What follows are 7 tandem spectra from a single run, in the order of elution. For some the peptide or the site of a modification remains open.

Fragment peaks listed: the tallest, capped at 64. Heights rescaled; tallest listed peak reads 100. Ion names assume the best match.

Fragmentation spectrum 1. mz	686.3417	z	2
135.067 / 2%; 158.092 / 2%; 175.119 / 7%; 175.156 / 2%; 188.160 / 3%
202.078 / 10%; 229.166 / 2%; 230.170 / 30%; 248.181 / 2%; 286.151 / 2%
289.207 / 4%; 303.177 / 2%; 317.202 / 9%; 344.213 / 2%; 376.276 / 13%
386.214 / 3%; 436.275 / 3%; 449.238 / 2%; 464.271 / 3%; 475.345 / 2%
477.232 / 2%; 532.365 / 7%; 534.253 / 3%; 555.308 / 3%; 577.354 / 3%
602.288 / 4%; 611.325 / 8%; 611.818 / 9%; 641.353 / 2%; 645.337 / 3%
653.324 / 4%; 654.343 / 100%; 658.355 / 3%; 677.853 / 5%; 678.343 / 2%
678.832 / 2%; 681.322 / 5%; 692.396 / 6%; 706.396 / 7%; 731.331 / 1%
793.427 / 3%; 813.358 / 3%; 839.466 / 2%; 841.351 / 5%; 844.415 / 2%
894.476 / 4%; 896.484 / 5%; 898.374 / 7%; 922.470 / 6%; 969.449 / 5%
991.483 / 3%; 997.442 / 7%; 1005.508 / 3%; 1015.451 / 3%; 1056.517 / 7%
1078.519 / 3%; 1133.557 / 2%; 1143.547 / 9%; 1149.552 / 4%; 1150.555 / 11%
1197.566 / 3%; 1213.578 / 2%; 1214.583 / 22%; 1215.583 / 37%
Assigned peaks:
175.119  y1
303.177  y2
317.202  b1
464.271  b2
577.354  b3
706.396  b4
793.427  b5
922.470  b6
1197.566  b8
158.092  y1-NH3
286.151  y2-NH3
386.214  y3-CH4SO
602.288  y5-CH4SO
731.331  y6-CH4SO
844.415  y7-CH4SO
991.483  y8-CH4SO
1005.508  b7-CH4SO
289.207  a1
436.275  a2
894.476  a6
654.343  parent-CH4SO²⁺
230.170  intact tag
Candidates, best first:
#1 [TMT6plex]-SFLESEM[Oxidation]QR [90%]

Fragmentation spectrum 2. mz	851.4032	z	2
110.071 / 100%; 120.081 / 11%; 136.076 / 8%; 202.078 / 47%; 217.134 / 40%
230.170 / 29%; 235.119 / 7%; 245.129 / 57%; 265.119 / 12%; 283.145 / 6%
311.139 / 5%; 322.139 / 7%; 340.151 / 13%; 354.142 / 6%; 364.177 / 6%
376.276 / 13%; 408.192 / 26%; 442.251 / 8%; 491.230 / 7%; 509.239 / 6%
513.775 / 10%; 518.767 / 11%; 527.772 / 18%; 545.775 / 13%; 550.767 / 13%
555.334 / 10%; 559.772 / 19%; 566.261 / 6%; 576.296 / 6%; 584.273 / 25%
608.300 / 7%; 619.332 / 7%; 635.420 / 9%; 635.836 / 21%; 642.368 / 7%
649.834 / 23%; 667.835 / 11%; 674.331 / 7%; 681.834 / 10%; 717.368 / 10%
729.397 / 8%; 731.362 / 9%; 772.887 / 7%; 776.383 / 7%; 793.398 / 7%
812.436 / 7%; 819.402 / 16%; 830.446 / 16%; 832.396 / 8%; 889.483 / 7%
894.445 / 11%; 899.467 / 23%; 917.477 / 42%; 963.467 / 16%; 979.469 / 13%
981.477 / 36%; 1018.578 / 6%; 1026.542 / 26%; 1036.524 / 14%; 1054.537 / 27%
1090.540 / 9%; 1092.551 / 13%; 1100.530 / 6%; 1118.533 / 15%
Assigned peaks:
340.151  y3
584.273  y5
619.332  b3
793.398  b5
894.445  b6
981.477  b7
1118.533  b8
559.772  b8²⁺
608.300  b9²⁺
681.834  b10²⁺
322.139  y3-H2O
566.261  y5-H2O
442.251  b2-CH4SO
555.334  b3-CH4SO
642.368  b4-CH4SO
729.397  b5-CH4SO
830.446  b6-CH4SO
917.477  b7-CH4SO
963.467  b7-H2O
1054.537  b8-CH4SO
1100.530  b8-H2O
550.767  b8-H2O²⁺
1090.540  a8
819.402  parent-CH4SO²⁺
408.192  int PFY
509.239  int PFYT
110.071  immonium H
120.081  immonium F
136.076  immonium Y
230.170  intact tag
Candidates, best first:
#1 [TMT6plex]-M[Oxidation]EISSTSHPFYTG [99%]

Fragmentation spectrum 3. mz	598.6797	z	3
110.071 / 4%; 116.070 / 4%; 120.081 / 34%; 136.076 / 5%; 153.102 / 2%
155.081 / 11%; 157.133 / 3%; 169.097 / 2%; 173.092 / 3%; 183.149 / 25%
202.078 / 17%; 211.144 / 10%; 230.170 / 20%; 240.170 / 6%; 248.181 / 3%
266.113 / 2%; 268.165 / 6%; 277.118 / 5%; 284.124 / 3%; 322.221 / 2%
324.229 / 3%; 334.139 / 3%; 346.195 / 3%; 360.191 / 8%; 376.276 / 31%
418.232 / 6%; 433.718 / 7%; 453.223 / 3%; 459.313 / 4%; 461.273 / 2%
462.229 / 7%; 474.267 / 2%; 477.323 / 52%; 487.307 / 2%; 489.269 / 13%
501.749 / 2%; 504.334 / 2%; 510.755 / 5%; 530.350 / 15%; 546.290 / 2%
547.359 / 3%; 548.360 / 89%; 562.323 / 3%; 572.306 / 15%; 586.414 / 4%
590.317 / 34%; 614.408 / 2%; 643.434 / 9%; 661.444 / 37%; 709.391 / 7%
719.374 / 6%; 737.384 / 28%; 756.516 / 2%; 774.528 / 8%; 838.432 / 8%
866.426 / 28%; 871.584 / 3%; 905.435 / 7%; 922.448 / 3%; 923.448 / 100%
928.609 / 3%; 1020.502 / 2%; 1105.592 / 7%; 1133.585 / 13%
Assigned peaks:
376.276  y1
477.323  y2
548.360  y3
661.444  y4
774.528  y5
871.584  y6
928.609  y7
418.232  b2
489.269  b3
590.317  b4
737.384  b5
866.426  b6
923.448  b7
1020.502  b8
1133.585  b9
459.313  y2-H2O
530.350  y3-H2O
643.434  y4-H2O
322.221  y4-H2O²⁺
756.516  y5-H2O
572.306  b4-H2O
719.374  b5-H2O
905.435  b7-H2O
461.273  a3
562.323  a4
709.391  a5
838.432  a6
1105.592  a9
155.081  int GP
173.092  int AT
183.149  int PL-CO
211.144  int PL
266.113  int EGP-H2O
268.165  int GPL
277.118  int FE
284.124  int EGP
324.229  int PLL
334.139  int FEG
120.081  immonium F
230.170  intact tag
Candidates, best first:
#1 [TMT6plex]-GMATFEGPLLATK[TMT6plex] [99%]

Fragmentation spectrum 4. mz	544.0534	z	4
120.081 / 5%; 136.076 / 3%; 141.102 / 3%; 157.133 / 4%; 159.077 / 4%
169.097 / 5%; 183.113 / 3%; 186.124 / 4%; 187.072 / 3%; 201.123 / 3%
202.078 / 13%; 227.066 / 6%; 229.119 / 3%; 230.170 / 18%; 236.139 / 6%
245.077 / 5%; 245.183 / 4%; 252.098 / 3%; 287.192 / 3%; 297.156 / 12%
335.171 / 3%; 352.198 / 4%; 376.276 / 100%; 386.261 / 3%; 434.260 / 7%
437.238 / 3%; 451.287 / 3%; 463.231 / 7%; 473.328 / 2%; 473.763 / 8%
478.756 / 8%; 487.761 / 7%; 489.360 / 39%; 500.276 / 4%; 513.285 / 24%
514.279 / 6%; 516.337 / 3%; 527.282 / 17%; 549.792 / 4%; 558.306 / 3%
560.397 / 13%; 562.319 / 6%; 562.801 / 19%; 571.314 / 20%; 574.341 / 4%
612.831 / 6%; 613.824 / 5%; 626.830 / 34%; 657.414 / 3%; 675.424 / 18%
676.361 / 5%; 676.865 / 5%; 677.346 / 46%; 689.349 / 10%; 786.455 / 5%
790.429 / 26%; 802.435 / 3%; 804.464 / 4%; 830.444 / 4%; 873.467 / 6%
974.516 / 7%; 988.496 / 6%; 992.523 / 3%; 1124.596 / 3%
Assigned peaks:
376.276  y1
489.360  y2
245.183  y2²⁺
560.397  y3
675.424  y4
804.464  y5
287.192  b1
434.260  b2
562.319  b3
677.346  b4
790.429  b5
873.467  b6
974.516  b7
657.414  y4-H2O
786.455  y5-H2O
1124.596  b9-H2O
141.102  int PA-CO
159.077  int DA-CO
169.097  int PA
187.072  int DA
201.123  int DL-CO
227.066  int ED-H2O
229.119  int DL
245.077  int ED
297.156  int PAQ
120.081  immonium F
230.170  intact tag
Candidates, best first:
#1 [TMT6plex]-GFQDLT[Dehydrated]TPAQVEDALK[TMT6plex] [80%]
#2 [TMT6plex]-GFQDLTT[Dehydrated]PAQVEDALK[TMT6plex] [10%]
These differ only in where the modification sits.

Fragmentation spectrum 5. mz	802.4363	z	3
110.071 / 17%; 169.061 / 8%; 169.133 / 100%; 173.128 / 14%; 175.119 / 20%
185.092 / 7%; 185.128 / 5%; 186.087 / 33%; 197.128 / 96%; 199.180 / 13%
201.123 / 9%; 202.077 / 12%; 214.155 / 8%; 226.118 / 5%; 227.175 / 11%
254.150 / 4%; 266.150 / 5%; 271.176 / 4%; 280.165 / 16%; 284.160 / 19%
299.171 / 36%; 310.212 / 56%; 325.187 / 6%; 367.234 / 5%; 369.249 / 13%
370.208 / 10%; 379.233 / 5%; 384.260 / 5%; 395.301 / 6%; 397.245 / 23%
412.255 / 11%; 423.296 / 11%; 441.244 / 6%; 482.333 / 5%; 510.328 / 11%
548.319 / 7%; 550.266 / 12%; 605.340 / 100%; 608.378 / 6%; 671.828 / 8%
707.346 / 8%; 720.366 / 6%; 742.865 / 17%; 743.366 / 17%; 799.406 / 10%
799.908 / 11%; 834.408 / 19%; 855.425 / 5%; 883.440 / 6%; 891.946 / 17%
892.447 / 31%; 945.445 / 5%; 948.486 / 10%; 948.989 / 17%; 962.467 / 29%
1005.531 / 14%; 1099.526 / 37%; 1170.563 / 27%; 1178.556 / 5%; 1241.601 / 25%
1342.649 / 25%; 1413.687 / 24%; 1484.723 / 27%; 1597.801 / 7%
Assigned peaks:
175.119  y1
548.319  y4
605.340  y5
720.366  y6
834.408  y7
962.467  y8
1099.526  y9
550.266  y9²⁺
1170.563  y10
1241.601  y11
1342.649  y12
671.828  y12²⁺
1413.687  y13
707.346  y13²⁺
1484.723  y14
742.865  y14²⁺
1597.801  y15
799.406  y15²⁺
891.946  y17²⁺
948.486  y18²⁺
201.123  b2
397.245  b4
510.328  b5
271.176  y2-NH3
266.150  y4-NH3²⁺
945.445  y8-NH3
883.440  y17-NH3²⁺
280.165  b3-H2O
379.233  b4-H2O
173.128  a2
369.249  a4
482.333  a5
169.133  int PV-CO
185.092  int SP
185.128  int IA
186.087  int GQ
197.128  int PV
199.180  int LL-CO
227.175  int LL
284.160  int SPV
299.171  int LGQ
310.212  int PVL
370.208  int GQIA
412.255  int LLGQ
423.296  int PVLL
608.378  int PVLLGQ
110.071  immonium H
743.366  y14²⁺ 13C
799.908  y15²⁺ 13C
892.447  y17²⁺ 13C
948.989  y18²⁺ 13C
Candidates, best first:
#1 LSPVLLGQIAATAAHQNDGPYIR [99%]

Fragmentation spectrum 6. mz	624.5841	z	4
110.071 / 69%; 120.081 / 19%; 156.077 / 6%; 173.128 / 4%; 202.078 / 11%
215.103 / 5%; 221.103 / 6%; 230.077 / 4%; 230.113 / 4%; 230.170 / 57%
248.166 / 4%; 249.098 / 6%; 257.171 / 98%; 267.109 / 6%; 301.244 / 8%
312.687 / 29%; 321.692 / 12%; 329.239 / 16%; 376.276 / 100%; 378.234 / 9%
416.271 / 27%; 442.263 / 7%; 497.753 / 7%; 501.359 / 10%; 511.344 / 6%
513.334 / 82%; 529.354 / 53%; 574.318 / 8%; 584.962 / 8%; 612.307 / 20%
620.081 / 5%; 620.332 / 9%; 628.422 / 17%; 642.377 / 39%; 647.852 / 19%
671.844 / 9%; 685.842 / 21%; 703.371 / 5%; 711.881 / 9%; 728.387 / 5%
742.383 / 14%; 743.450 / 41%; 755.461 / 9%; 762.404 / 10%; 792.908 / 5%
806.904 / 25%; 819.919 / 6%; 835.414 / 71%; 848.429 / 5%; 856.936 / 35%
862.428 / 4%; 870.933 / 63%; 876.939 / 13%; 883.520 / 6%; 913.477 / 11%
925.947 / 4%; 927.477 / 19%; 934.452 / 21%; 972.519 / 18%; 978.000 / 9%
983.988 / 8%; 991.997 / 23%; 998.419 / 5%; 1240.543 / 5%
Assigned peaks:
376.276  y1
513.334  y2
257.171  y2²⁺
642.377  y3
321.692  y3²⁺
755.461  y4
378.234  y4²⁺
883.520  y6
442.263  y6²⁺
574.318  y8²⁺
647.852  y9²⁺
711.881  y10²⁺
762.404  y11²⁺
819.919  y12²⁺
848.429  y13²⁺
876.939  y14²⁺
584.962  y14³⁺
934.452  y15²⁺
983.988  y16²⁺
329.239  b1
416.271  b2
529.354  b3
628.422  b4
743.450  b5
972.519  b8
312.687  y3-H2O²⁺
703.371  y10-NH3²⁺
925.947  y15-NH3²⁺
511.344  b3-H2O
301.244  a1
501.359  a3
620.081  parent-H2O⁴⁺
620.332  parent-NH3⁴⁺
215.103  int VD
230.077  int DGG
230.113  int TQ
249.098  int EH-H2O
267.109  int EH
110.071  immonium H
120.081  immonium F
230.170  intact tag
Candidates, best first:
#1 [TMT6plex]-VSIVDGGDTQFLEGALEHK[TMT6plex] and a sodium ion in place of a proton (+21.982 Da), position not fixed by the fragments [90%]

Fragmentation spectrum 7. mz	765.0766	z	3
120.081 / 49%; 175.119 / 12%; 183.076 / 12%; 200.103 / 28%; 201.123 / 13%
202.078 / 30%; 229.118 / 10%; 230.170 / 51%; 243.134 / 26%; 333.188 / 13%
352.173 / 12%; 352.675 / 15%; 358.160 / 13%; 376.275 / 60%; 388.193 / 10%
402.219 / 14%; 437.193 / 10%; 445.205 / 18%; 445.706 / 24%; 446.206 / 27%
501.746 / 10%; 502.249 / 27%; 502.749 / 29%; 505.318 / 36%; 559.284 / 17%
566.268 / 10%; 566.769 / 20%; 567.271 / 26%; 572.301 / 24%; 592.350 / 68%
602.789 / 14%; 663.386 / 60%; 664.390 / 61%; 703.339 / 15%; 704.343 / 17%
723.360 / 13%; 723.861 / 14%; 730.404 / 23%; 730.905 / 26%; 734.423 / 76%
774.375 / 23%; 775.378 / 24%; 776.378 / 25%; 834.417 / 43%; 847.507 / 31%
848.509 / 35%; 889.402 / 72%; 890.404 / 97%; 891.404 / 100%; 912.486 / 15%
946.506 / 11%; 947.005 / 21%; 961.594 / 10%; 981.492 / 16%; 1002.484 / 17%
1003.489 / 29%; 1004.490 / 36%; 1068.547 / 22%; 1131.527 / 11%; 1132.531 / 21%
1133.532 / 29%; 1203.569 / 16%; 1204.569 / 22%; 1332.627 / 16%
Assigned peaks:
376.275  y1
505.318  y2
592.350  y3
663.386  y4
734.423  y5
847.507  y6
572.301  b3
703.339  b4
774.375  b5
889.402  b6
1002.484  b7
1131.527  b8
358.160  int DLE
230.170  intact tag
664.390  y4 13C
704.343  b4 13C
775.378  b5 13C
776.378  b5 13C2
848.509  y6 13C
890.404  b6 13C
891.404  b6 13C2
1003.489  b7 13C
1004.490  b7 13C2
1132.531  b8 13C
1133.532  b8 13C2
Candidates, best first:
#1 [TMT6plex]-NNNMADLEAQLIAASEK[TMT6plex] picked at isotope +3 [98%]

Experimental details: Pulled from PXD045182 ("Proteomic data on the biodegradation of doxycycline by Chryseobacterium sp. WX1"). The specimen is from Chryseobacterium sp. P567. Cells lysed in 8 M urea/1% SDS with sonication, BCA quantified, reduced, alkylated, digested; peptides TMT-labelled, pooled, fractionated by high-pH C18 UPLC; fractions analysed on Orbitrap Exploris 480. Sample conditions: strain: WX1; material: cells; time: 24 h; medium: doxycycline degradation medium. Peptides were generated by digestion with trypsin. Data were collected with HCD fragmentation on Orbitrap Exploris 480.